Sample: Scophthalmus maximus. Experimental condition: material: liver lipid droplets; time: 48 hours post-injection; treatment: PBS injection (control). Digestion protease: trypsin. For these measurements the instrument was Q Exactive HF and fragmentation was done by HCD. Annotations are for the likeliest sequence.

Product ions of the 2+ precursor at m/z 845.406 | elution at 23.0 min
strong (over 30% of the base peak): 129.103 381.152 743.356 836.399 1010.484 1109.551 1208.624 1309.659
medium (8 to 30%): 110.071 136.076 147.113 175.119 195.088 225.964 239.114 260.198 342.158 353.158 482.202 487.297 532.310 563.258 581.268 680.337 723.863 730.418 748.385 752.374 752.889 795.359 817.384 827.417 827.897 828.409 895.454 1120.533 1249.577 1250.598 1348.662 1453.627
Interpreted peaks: 147.113: y1 +K, 260.198: y2 +L, 532.310: y5 +QGS, 748.385: y7 +SE, 895.454: y8 +F, 1010.484: y9 +D, 1109.551: y10 +V, 1208.624: y11 +V, 1309.659: y12 +T, 723.863: y13 2+ +H, 752.374: y14 2+ +G, 381.152: b4, 482.202: b5 +T, 581.268: b6 +V, 680.337: b7 +V, 795.359: b8 +D, 129.103: y1-H2O, 563.258: b6-H2O, 353.158: a4, 836.399: precursor-H2O 2+, 195.088: int(GH), 239.114: int(HT), 110.071: immonium H
Top hit: GEGHTVVDFSEQGSLK, 0.99
Mods: none; Elemental formula: C72H112N20O27; Bonds covered: 11 of 15; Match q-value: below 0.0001; Source protein: Delta-1-pyrroline-5-carboxylate synthase (LOC118284043, A0A8D3DID0); Neutral mass: 1688.797 Da